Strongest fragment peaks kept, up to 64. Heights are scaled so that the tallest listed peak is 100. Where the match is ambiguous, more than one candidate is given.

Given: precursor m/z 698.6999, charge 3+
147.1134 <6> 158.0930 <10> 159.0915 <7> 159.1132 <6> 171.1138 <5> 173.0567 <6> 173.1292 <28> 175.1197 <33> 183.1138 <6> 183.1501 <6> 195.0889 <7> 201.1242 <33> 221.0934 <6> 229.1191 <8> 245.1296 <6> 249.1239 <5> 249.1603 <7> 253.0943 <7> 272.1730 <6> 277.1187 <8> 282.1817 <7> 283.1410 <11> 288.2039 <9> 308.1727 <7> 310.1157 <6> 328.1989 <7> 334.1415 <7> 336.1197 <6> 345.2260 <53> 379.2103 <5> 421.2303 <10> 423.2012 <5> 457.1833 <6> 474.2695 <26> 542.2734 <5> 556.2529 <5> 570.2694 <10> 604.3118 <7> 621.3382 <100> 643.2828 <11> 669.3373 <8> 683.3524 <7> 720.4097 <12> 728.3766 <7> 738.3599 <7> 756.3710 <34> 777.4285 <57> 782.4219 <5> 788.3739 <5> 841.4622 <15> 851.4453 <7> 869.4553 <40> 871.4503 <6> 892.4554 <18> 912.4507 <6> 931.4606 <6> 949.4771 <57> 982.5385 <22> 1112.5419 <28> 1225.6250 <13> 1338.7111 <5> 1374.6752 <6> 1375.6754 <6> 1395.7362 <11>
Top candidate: ISVFDHGLLYGDGVFEGIR
Estimated probability: 0.99
Other contenders: nothing close
PTMs: none | Chemical formula: C97H144N24O28 | Calculated mass: 2093.0582 Da | Mass error: +9.4 ppm | Stretches of unproven order: I1-S2, V3-H6
Marked peaks: y5 = 621.3382, y7 = 777.4285, y9 = 949.4771, y3 = 345.2260, b8 = 869.4553, b7 = 756.3710, y1 = 175.1197, b2 = 201.1242, y10 = 1112.5419, a2 = 173.1292, y4 = 474.2695, b9 = 982.5385, y8 = 892.4554, a8 = 841.4622, y11 = 1225.6250, y6 = 720.4097, y13 = 1395.7362, y1-NH3 = 158.0930, y2 = 288.2039, internal-FE = 277.1187, internal-HG = 195.0889, y5-NH3 = 604.3118, internal-FEG = 334.1415, b3-H2O = 282.1817, b7-H2O = 738.3599, b8-H2O = 851.4453, internal-DH = 253.0943, b14-H2O++ = 728.3766, y3-NH3 = 328.1989, internal-HGL = 308.1727, internal-GD = 173.0567, internal-YG = 221.0934, y9-H2O = 931.4606, b13 iso1 = 1375.6754, b2-H2O = 183.1138, internal-FDHG = 457.1833, b13 = 1374.6752, internal-DHG = 310.1157, internal-YGD = 336.1197, internal-DHGL = 423.2012, internal-FE-CO = 249.1239, y12 = 1338.7111, internal-GL = 171.1138

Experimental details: Species listed for the study: Candidatus Kuenenia stuttgartensis and Candidatus Brocadia sapporoensis. Sample conditions: material: enrichment culture biomass. Enzymatic digestion was performed using trypsin. Instrument: Q Exactive (fragmentation by HCD).